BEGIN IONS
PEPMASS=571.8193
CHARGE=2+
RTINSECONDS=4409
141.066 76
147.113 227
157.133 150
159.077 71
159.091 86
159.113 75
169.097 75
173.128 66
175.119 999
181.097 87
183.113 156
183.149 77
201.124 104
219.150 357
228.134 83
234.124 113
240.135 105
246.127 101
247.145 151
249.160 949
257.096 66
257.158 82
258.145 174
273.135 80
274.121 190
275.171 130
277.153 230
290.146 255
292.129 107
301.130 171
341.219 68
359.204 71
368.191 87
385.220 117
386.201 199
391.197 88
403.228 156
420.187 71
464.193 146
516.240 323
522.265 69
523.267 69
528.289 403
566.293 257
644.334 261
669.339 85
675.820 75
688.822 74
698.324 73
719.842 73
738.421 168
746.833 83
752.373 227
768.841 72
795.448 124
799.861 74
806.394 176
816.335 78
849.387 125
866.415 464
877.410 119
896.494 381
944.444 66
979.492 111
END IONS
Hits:
* FVTGPLPAQGR (99%)
Mods: none
Calculated mass: 1141.6244 Da
Intensity explained: 27%
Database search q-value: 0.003
Protein match: RCG54768, isoform CRA_b (rCG_54768, A6IJ79)
Species: Rattus norvegicus
Order not fixed by the main ion series: F1-V2, P5-L6, P7-G10
Annotated peaks:
y1 175.119
y5 528.289
y9 896.494
a2 219.150
internal VTG 258.145
y7 738.421
b2 247.145
y8 795.448
internal VTG-H2O 240.135

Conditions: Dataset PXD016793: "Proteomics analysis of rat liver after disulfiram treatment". Organism(s): Rattus norvegicus. Sample details: strain: Sprague-Dawley; material: liver; treatment: disulfiram; dose: 100 mg/kg body weight; medium: standard diet; time: 12 weeks. Digestion: trypsin. Instrument = Q Exactive; fragmentation = HCD.